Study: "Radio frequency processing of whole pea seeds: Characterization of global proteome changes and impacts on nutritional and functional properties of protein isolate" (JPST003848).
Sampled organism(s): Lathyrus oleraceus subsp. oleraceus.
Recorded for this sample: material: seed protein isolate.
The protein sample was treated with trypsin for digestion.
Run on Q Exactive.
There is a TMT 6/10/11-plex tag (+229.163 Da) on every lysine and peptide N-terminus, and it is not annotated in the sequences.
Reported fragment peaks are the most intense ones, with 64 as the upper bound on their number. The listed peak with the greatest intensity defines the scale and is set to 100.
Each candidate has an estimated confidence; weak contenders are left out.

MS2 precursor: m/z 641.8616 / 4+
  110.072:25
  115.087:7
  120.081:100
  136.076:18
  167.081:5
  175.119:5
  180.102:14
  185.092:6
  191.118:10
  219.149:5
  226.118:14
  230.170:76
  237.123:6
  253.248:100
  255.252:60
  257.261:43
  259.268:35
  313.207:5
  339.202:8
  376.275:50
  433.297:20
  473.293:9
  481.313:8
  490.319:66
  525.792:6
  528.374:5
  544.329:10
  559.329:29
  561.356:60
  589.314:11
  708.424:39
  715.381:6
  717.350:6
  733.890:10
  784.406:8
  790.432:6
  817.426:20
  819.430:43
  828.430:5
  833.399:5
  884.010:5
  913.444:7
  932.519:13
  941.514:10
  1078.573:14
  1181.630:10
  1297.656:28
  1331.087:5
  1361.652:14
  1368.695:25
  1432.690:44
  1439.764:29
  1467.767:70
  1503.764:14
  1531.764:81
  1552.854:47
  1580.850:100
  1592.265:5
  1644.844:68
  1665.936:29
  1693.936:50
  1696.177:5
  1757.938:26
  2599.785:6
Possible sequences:
1. M(ox)LNEDELRDAVLLVFANK (prob. 99%)
Calculated monoisotopic mass: 2563.4086 Da
Precursor mass error: +3.4 ppm
Share of listed intensity explained: 57%
Order not fixed by the main ion series: M1-D9
Peak annotations:
mz,ion
376.275,y1
490.319,y2
561.356,y3
708.424,y4
1361.652,b9
1432.690,b10
1531.764,b11
1644.844,b12
1757.938,b13
473.293,y2-17
544.329,y3-17
784.406,b5-64
913.444,b6-64
1297.656,b9-64
1368.695,b10-64
1467.767,b11-64
1580.850,b12-64
1693.936,b13-64
1503.764,a11
120.081,imm(F)
230.170,tag ion